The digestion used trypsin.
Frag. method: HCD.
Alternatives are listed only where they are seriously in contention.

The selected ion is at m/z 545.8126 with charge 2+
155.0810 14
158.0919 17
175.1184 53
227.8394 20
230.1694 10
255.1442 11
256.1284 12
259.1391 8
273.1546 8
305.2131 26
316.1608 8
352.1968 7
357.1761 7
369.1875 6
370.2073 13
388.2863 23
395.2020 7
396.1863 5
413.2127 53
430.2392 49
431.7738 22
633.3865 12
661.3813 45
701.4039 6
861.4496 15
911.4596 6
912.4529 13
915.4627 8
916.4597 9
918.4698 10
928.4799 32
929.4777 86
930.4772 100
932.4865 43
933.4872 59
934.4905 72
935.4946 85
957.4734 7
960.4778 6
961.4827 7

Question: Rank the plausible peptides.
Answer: (+42.01)-GEK(+304.21)PGTR, probability 95%

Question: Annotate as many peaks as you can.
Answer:
158.0919: y1-NH3
175.1184: y1
256.1284: int PGT
259.1391: y2-NH3
305.2131: cleaved tag
316.1608: y3-NH3
413.2127: y4-NH3
430.2392: y4
431.7738: y5++
633.3865: a3
661.3813: b3

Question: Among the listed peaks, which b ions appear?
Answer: b3.

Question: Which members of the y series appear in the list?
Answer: y1, y4 and y5.

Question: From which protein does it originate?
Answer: Beta-arrestin-2 (ARRB2, P32121), residues 2 to 8.